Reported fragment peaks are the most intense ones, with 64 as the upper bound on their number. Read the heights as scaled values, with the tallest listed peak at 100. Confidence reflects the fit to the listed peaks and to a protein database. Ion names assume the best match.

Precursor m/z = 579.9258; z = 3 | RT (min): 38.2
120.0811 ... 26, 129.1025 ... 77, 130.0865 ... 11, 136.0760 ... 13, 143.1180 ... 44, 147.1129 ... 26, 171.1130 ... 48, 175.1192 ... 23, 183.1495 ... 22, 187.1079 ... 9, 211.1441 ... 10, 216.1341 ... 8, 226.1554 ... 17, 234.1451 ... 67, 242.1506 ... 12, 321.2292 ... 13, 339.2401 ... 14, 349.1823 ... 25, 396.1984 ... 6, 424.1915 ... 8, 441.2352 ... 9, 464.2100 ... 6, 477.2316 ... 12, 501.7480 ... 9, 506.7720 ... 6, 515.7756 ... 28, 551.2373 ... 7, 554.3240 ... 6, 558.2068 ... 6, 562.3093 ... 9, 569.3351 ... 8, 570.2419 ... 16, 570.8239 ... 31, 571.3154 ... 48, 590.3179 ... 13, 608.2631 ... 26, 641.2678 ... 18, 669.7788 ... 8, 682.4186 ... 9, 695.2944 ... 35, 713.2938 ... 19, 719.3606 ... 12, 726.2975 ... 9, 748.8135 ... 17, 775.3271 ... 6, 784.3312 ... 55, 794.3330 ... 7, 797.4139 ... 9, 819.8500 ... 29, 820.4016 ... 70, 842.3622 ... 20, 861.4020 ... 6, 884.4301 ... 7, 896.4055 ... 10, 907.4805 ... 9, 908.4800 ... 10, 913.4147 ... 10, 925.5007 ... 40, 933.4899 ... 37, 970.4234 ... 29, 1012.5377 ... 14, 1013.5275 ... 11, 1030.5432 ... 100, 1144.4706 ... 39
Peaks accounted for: 175.1192: y1, 349.1823: y3, 464.2100: y4, 551.2373: y5, 608.2631: y6, 695.2944: y7, 842.3622: y8, 970.4234: y10, 1144.4706: y11, 641.2678: y12++, 669.7788: y13++, 713.2938: y14++, 748.8135: y15++, 784.3312: y16++, 819.8500: y17++, 171.1130: b2, 242.1506: b3, 896.4055: b10, 775.3271: y16-H2O++, 143.1180: a2, 120.0811: Imm-F
Shortlist: {"VAAASGHC(+71.04)GAFSGSDSSR": "high"}
Error: +1.1 ppm
Matched intensity: 37%
Backbone bonds with an ion: 15 of 17
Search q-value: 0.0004

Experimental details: Sample organism: Homo sapiens. The sample: material: anti-Flag immunoprecipitate from whole-cell lysate; extract: Flag affinity pull-down, SDS-PAGE gel bands. Protease used: trypsin. Tandem mass spectra were obtained on Q Exactive HF by means of HCD fragmentation.